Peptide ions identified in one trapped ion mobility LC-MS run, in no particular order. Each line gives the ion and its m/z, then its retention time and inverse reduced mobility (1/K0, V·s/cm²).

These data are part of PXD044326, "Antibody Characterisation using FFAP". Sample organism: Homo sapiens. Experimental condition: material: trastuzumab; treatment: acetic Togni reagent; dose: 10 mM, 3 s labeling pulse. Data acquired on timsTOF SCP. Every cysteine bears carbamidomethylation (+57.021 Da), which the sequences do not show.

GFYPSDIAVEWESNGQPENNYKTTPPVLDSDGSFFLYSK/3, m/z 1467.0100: 45.8 min, 1/K0 1.210
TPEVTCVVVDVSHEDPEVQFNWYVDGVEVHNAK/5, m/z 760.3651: 40.2 min, 1/K0 0.975
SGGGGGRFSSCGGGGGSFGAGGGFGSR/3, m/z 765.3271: 25.3 min, 1/K0 0.858
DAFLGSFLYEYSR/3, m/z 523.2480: 43.6 min, 1/K0 0.823
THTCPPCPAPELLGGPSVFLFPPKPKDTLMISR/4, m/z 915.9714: 42.3 min, 1/K0 1.078
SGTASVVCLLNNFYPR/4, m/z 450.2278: 44.3 min, 1/K0 0.785
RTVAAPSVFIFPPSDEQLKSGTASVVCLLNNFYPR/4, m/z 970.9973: 49.7 min, 1/K0 0.970
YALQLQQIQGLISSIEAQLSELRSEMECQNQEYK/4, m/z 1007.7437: 53.8 min, 1/K0 1.108
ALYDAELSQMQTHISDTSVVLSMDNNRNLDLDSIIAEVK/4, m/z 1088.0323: 46.9 min, 1/K0 1.010